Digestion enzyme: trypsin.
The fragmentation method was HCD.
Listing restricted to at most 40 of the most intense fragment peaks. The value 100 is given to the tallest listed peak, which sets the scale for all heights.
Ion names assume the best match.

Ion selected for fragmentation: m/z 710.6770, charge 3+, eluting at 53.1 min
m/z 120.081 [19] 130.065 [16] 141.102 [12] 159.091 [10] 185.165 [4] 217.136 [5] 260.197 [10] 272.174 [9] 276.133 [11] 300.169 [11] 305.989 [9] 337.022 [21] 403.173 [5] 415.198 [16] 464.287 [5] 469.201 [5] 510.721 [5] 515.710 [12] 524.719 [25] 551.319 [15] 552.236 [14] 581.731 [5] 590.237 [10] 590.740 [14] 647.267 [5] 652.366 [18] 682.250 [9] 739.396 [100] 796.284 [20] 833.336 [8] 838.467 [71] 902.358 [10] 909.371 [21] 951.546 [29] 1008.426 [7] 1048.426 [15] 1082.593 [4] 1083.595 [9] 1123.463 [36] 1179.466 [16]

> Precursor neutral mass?
Result 2129.009 Da; calc: (m/z − 1.00728) × 3.

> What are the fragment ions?
260.197 is y2 | 464.287 is y4 | 551.319 is y5 | 652.366 is y6 | 739.396 is y7 | 838.467 is y8 | 951.546 is y9 | 1082.593 is y10 | 276.133 is b2 | 647.267 is b5 | 833.336 is b6 | 1048.426 is b8 | 524.719 is b8++ | 1179.466 is b9 | 590.237 is b9++ | 902.358 is b7-H2O | 515.710 is b8-H2O++ | 581.731 is b9-NH3++ | 120.081 is imm F | 159.091 is imm W | 590.740 is b9++ 13C

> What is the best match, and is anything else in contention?
FQSHM[Oxidation]WSQMLVSTSGFLK
Posterior probability: 99%

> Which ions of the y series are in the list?
y2, y4, y5, y6, y7, y8, y9 and y10.

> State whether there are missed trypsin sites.
No, none.

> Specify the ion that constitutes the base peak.
That's y7 at m/z 739.396, in other words the last 7 residues (STSGFLK), charge 1+.

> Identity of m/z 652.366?
The peak at m/z 652.366 comes from y6, that is, the last 6 residues (TSGFLK), charge 1+.